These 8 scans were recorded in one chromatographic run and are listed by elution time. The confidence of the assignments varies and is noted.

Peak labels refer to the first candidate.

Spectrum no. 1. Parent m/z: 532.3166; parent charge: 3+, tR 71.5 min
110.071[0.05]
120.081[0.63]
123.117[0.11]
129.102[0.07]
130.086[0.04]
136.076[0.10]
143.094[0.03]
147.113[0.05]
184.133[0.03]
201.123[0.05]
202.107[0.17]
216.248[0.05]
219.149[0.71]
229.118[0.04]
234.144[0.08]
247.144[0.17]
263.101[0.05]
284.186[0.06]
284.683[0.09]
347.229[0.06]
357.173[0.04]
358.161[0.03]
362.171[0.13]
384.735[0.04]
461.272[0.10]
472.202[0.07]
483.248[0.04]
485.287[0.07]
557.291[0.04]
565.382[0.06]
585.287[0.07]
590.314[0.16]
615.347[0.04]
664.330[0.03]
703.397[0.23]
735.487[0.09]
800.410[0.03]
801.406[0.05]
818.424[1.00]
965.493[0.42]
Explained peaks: 129.102 = y1-H2O | 130.086 = y1-NH3 | 147.113 = y1 | 565.382 = b5 | 664.330 = y6 | 735.487 = b7
Hits:
  RPVVILGPVADIAM(ox)K (confidence 90%)
Modifications: oxidation on M14 | Source protein: Tight junction protein ZO-3 (Tjp3, Q9QXY1) | Position in protein: 612-626 | Measured neutral mass: 1593.928 Da

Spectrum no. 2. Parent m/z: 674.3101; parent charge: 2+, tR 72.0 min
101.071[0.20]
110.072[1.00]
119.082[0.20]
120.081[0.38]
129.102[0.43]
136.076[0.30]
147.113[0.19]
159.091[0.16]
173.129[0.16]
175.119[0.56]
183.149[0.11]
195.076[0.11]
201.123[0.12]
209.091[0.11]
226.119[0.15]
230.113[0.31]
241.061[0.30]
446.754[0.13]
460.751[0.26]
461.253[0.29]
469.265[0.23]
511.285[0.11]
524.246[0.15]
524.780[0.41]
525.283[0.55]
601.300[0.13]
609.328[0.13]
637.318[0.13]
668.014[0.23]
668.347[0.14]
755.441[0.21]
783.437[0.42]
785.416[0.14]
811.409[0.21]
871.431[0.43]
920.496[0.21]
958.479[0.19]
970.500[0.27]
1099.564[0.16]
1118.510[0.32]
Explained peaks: 101.071 = immonium Q | 120.081 = immonium F | 230.113 = b2 | 811.409 = y7 | 958.479 = y8 | 1118.510 = y9
Hits:
  TQC(cam)FGSRPFTF (confidence 90%)
Modifications: carbamidomethylation on C3 | Source protein: Beta-glucuronidase (Gusb, P12265) | Position in protein: 638-648 | Measured neutral mass: 1346.606 Da

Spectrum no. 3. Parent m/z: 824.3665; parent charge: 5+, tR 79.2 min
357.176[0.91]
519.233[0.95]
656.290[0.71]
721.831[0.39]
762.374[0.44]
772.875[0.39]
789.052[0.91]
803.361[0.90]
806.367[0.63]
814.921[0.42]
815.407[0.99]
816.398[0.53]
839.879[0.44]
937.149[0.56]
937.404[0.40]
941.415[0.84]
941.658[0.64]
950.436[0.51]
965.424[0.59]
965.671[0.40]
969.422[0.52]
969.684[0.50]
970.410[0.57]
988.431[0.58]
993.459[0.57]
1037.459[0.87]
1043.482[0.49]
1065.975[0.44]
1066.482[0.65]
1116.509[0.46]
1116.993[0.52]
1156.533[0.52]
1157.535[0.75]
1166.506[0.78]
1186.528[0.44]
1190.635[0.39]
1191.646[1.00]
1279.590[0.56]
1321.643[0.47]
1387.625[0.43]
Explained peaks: 357.176 = b3 | 519.233 = y4 | 656.290 = y5 | 721.831 = y11++ | 803.361 = y6 | 950.436 = y7 | 969.422 = y25+++ | 988.431 = y26+++ | 1037.459 = y8 | 1065.975 = y18++ | 1066.482 = y18++ 13C | 1116.509 = y19++ | 1166.506 = y9 | 1279.590 = y10
Hits:
  NELNEYTQYGHESPSHTSSEINSAYLESFFHSC(cam)PR (confidence 90%)
Modifications: carbamidomethylation on C33 | Source protein: Zinc finger CCCH-type antiviral protein 1 (Zc3hav1, Q3UPF5) | Position in protein: 703-737 | Measured neutral mass: 4116.796 Da

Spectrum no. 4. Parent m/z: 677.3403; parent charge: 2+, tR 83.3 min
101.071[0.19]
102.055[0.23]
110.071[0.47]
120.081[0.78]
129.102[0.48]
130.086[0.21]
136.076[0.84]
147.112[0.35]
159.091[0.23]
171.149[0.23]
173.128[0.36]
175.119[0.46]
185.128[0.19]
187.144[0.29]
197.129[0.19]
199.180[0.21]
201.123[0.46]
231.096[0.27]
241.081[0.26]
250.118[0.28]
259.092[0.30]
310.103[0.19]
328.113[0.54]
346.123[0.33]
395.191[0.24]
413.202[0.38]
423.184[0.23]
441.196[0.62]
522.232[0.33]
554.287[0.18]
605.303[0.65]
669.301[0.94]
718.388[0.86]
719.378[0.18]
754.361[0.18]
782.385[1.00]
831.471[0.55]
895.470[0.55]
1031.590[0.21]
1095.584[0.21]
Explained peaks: 102.055 = a1 | 120.081 = immonium F | 173.128 = internal-SL-CO | 175.119 = y1 | 201.123 = internal-SL | 231.096 = a2 | 241.081 = b2-H2O | 259.092 = b2 | 328.113 = b3-H2O | 346.123 = b3 | 441.196 = b4-H2O | 522.232 = y4 | 605.303 = y5-CH4SO | 669.301 = y5 | 718.388 = y6-CH4SO | 782.385 = y6 | 831.471 = y7-CH4SO | 895.470 = y7 | 1031.590 = y9-CH4SO | 1095.584 = y9
Hits:
  EESLLLFEAM(ox)R (confidence 99%)
Modifications: oxidation on M10 | Source protein: Glutamine--tRNA ligase (Qars1, Q8BML9) | Position in protein: 381-391 | Measured neutral mass: 1352.666 Da

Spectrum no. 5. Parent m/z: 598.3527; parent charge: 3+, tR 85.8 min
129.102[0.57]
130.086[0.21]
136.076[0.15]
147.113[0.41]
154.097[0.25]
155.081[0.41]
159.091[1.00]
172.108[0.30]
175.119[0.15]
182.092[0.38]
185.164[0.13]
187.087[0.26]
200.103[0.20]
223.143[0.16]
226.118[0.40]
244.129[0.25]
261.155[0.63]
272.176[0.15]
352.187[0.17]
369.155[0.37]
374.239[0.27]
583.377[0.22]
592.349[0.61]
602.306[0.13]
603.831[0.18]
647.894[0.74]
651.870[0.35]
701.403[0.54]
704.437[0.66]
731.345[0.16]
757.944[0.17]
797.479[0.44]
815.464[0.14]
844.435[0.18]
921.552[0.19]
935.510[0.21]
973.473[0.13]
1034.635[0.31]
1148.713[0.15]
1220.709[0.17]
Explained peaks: 129.102 = y1-H2O | 130.086 = y1-NH3 | 147.113 = y1 | 159.091 = immonium W | 172.108 = a2 | 182.092 = b2-H2O | 200.103 = b2 | 244.129 = y2-NH3 | 261.155 = y2 | 369.155 = b3-NH3 | 374.239 = y3 | 583.377 = y10++ | 592.349 = precursor-H2O+++ | 647.894 = y11++ | 651.870 = b11-H2O++ | 701.403 = b12-H2O++ | 704.437 = y12++ | 757.944 = b13-H2O++ | 797.479 = y13++ | 815.464 = b14-NH3++ | 1148.713 = y10-NH3
Hits:
  QAWLENIRPVLVINK (confidence 99%)
Modifications: none | Source protein: Elongation factor-like GTPase 1 (Efl1, Q8C0D5) | Position in protein: 133-147 | Measured neutral mass: 1792.036 Da

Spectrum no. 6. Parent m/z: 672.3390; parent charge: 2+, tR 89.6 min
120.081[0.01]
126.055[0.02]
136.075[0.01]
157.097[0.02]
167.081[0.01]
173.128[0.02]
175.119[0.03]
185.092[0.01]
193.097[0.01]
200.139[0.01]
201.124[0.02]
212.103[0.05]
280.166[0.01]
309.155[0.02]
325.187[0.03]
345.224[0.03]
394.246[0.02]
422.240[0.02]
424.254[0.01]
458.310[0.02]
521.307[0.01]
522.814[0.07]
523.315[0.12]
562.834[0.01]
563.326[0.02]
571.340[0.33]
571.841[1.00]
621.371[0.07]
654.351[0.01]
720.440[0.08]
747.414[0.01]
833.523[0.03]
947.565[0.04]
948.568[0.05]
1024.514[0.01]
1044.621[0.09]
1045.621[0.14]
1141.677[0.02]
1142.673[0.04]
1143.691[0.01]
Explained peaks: 120.081 = immonium F | 136.075 = immonium Y | 175.119 = y1 | 193.097 = a2 | 1024.514 = y8
Hits:
  GYVNFVNEVFR (confidence 60%)
Measured neutral mass: 1342.663 Da

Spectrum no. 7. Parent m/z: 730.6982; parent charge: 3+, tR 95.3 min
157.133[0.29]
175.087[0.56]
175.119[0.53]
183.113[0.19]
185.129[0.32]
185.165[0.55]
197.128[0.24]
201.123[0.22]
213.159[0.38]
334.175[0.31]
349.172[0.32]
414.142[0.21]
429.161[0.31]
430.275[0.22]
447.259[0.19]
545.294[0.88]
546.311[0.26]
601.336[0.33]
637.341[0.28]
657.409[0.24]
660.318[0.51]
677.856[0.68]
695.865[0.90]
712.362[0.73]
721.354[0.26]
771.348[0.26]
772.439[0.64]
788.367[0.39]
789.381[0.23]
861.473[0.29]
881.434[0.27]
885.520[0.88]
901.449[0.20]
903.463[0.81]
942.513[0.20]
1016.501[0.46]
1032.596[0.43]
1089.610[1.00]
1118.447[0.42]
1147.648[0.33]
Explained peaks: 175.087 = y3++ | 185.165 = a2 | 213.159 = b2 | 334.175 = internal-LGY | 349.172 = y3 | 429.161 = internal-DPSE | 447.259 = internal-LGYL | 545.294 = y5 | 660.318 = y6 | 771.348 = y7-NH3 | 788.367 = y7 | 861.473 = b8 | 901.449 = y8 | 1016.501 = y9
Hits:
  LVLGYLSDPSEDLQDPVSDK (confidence 90%)
Modifications: none | Source protein: Phospholipase D1 (Pld1, Q9Z280) | Position in protein: 962-981 | Measured neutral mass: 2189.073 Da

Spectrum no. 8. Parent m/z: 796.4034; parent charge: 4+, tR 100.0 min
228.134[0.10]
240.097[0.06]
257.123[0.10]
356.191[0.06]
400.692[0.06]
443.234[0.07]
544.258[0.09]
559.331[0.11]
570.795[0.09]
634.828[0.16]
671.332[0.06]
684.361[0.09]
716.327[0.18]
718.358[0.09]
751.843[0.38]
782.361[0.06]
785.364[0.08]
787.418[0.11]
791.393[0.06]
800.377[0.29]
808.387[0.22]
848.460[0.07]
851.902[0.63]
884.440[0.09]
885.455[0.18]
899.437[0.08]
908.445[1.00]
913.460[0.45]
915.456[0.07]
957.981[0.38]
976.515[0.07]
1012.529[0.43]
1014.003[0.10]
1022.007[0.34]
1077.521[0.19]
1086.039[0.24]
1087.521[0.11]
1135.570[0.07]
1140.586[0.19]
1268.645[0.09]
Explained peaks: 228.134 = internal-VQ | 257.123 = internal-QQ | 356.191 = internal-VQQ | 400.692 = b7++ | 443.234 = y7++ | 544.258 = y9++ | 559.331 = y4 | 570.795 = b10++ | 634.828 = b11++ | 671.332 = b6 | 684.361 = b12++ | 716.327 = y12++ | 718.358 = y25++++ | 751.843 = y13++ | 782.361 = b7-H2O | 800.377 = b7 | 808.387 = y14++ | 851.902 = y15++ | 885.455 = y7 | 899.437 = y16-H2O++ | 908.445 = y16++ | 913.460 = b8 | 957.981 = y17++ | 1012.529 = b9 | 1022.007 = y18++ | 1077.521 = y19-NH3++ | 1086.039 = y19++ | 1087.521 = y9 | 1135.570 = y20++ | 1140.586 = b10 | 1268.645 = b11
Hits:
  KPSETQELVQQVLSLATQDSDNPDLRDR (confidence 99%)
Modifications: none | Source protein: AP-2 complex subunit beta (Ap2b1, Q9DBG3) | Position in protein: 495-522 | Measured neutral mass: 3181.584 Da

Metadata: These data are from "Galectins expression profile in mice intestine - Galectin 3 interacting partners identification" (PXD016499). organism=Mus musculus. The study asks whether glycolipid- and galectin-driven (GL-Lect) endocytosis operates in mouse intestinal enterocytes. Galectins in jejunum enterocyte lysates were enriched with lactose beads and identified by MS. His-tagged galectin-3 bound to jejunum (versus PBS alone) was pulled down with Ni-NTA to identify its binding partners. Conditions of this sample: strain: C57BL/6; material: jejunum enterocytes. Protease: trypsin. Peptides were fragmented with HCD.